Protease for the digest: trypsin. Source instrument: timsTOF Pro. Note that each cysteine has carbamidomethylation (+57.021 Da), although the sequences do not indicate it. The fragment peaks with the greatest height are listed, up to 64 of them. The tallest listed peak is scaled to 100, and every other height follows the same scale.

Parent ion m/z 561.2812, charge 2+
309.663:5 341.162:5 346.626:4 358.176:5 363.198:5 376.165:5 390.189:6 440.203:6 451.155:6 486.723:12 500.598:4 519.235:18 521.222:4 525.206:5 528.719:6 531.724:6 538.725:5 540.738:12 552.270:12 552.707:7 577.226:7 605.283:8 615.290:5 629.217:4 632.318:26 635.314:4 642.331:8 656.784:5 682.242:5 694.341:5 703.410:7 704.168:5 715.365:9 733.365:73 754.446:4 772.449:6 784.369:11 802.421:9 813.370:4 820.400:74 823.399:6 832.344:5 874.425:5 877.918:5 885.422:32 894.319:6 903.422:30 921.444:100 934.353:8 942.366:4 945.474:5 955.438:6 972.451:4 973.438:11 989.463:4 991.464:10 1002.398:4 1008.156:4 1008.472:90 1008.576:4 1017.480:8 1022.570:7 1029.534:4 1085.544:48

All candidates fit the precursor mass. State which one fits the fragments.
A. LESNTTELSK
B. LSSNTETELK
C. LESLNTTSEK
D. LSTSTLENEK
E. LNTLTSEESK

LSTSTLENEK, candidate D. Matching b and y ions: 1 for A, 2 for B, 1 for C, 6 for D and 1 for E.

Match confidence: 0.99
Marked peaks: 519.235 -> y4+; 632.318 -> y5+; 733.365 -> y6+; 820.400 -> y7+; 921.444 -> y8+; 1008.472 -> y9+; 615.290 -> y5-NH3+